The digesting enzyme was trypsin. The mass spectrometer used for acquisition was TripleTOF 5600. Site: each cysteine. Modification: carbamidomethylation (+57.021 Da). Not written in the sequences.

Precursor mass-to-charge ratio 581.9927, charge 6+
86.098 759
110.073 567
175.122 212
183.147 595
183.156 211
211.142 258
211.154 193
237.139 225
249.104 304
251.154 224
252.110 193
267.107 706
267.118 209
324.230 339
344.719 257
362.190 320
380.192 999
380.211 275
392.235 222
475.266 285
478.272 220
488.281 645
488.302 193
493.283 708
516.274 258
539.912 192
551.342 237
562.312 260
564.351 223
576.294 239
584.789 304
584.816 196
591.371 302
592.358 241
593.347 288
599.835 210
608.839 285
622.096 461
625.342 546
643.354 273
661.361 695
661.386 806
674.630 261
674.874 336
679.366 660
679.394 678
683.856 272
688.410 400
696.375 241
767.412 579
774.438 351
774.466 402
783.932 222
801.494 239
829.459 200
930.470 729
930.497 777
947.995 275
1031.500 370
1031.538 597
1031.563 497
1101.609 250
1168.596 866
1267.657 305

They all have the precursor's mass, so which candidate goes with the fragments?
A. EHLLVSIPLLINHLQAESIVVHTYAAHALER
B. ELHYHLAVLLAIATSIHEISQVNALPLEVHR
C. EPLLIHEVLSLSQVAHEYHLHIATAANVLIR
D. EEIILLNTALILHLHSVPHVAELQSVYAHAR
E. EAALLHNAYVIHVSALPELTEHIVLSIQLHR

EHLLVSIPLLINHLQAESIVVHTYAAHALER, labeled A.

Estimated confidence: 99%
Annotated peaks: 86.10 is imm L/I, 110.07 is imm H, 175.12 is y1, 211.14 is int IP, 252.11 is int NH, 267.11 is b2, 324.23 is int IPL, 380.19 is b3, 475.27 is b4-18, 488.28 is y4, 493.28 is b4, 516.27 is y9^2+, 576.29 is y10-17^2+, 584.79 is y10^2+, 625.34 is y5, 661.36 is b6-18, 679.37 is b6, 683.86 is y12^2+, 688.41 is int PLLINH, 696.38 is y6, 767.41 is y7, 774.44 is b7-18, 783.93 is y14^2+, 930.47 is y8, 948.00 is y17^2+, 1031.54 is y9, 1168.60 is y10, 1267.66 is y11